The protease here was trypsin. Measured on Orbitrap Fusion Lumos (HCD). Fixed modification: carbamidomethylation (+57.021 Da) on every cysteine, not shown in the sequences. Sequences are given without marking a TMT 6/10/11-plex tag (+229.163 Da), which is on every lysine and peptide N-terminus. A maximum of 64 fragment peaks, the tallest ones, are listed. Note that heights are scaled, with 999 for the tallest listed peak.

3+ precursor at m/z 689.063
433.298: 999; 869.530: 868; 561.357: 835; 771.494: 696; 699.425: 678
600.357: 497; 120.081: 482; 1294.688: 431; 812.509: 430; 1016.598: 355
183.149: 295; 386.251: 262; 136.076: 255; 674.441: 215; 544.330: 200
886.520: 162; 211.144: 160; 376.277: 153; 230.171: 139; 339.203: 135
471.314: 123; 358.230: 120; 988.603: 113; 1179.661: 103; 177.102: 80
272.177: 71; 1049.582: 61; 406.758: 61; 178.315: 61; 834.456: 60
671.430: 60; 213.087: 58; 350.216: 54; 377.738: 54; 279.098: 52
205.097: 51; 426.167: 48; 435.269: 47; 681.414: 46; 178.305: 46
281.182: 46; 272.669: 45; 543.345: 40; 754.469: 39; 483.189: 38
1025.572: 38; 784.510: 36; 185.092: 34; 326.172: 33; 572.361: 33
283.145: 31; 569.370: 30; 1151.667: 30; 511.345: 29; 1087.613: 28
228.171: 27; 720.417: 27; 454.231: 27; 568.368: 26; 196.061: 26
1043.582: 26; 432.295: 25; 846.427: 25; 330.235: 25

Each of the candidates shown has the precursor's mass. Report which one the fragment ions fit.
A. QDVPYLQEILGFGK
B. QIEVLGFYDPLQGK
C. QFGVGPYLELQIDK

Which one? B, QIEVLGFYDPLQGK. Count the b and y ions that match: 3 for A, 18 for B and 3 for C.

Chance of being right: 99%
Interpreted peaks:
- 120.081: imm(F)
- 136.076: imm(Y)
- 177.102: int GF-CO
- 183.149: int PL-CO
- 185.092: int DP-CO
- 205.097: int GF
- 211.144: int PL
- 213.087: int DP
- 230.171: tag ion
- 272.669: y3-NH3++
- 279.098: int YD
- 281.182: y3++
- 326.172: int DPL
- 330.235: a1
- 339.203: int PLQ
- 358.230: b1
- 376.277: y1
- 377.738: y5-NH3++
- 386.251: y5++
- 426.167: int FYD
- 433.298: y2
- 454.231: int DPLQ
- 471.314: b2
- 483.189: int GFYD
- 543.345: y3-H2O
- 544.330: y3-NH3
- 561.357: y3
- 572.361: a3
- 600.357: b3
- 671.430: a4
- 674.441: y4
- 681.414: b4-H2O
- 699.425: b4
- 754.469: y5-NH3
- 771.494: y5
- 784.510: a5
- 812.509: b5
- 869.530: b6
- 886.520: y6
- 988.603: a7
- 1016.598: b7
- 1049.582: y7
- 1151.667: a8
- 1179.661: b8
- 1294.688: b9